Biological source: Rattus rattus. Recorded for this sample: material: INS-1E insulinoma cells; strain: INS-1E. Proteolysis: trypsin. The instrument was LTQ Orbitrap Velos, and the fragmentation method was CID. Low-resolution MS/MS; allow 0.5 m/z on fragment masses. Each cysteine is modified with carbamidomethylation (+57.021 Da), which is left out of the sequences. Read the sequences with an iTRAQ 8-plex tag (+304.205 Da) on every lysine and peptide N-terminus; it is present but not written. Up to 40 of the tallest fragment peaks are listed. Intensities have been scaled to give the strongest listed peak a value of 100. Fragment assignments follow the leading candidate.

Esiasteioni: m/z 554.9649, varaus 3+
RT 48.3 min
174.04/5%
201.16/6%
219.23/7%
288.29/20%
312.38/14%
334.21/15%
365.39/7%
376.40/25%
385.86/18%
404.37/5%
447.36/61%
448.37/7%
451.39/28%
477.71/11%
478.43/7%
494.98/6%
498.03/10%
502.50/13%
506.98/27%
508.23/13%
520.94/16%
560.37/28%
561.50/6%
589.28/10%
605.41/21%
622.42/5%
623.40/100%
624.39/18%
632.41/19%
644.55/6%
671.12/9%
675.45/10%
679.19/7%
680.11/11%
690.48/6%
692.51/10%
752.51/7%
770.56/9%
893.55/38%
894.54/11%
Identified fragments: 451.39 y1 +K, 623.40 y3 +DG, 312.38 y3^2, 770.56 y4 +F, 385.86 y4^2, 494.98 y5^2 +W[Dioxidation], 644.55 y8^2 +AID, 376.40 b1 +A, 560.37 b3 +AI, 675.45 b4 +D, 893.55 b5 +W[Dioxidation], 520.94 b6^2 +F, 605.41 y3-H2O, 752.51 y4-H2O, 447.36 b2 or b5^2, 561.50 b3+i, 624.39 y3+i, 894.54 b5+i
Call: AAIDW[Dioxidation]FDGK
How sure: highly likely
Other possibilities: none close
Modifications: dioxidation on W5
Formula: C62[13C]14H115N17[15N]2O22
Error: -8.8 ppm
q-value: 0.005
Precursor neutral mass: 1661.873 Da